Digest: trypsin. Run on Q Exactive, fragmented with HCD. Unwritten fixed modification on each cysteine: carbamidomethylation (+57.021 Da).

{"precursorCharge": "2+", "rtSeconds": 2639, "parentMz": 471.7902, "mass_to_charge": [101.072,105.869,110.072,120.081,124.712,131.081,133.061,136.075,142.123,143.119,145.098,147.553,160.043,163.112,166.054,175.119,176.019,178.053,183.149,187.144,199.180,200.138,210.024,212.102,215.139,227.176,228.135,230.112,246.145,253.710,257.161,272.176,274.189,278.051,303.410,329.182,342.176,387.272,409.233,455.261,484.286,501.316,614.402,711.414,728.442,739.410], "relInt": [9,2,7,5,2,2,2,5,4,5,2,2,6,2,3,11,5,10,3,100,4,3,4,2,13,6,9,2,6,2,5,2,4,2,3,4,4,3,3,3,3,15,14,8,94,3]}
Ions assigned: y1 = 175.119; a2 = 187.144; int IN-CO = 200.138; b2 = 215.139; int IN = 228.135; y2-NH3 = 257.161; y2 = 274.189; b3 = 329.182; int NLN = 342.176; y3 = 387.272; int INLN = 455.261; y4-NH3 = 484.286; y4 = 501.316; y5 = 614.402; y6-NH3 = 711.414; y6 = 728.442
Peptide candidates: {"TINLNIVR": 0.99}
Modifications: none
Molecular formula: C41H75N13O12
Monoisotopic mass: 941.5658 Da
Error: +0.0 ppm
Intensity explained: 72%
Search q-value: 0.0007
Measured neutral mass: 941.566 Da
Residues whose order the peaks leave open: T1-I2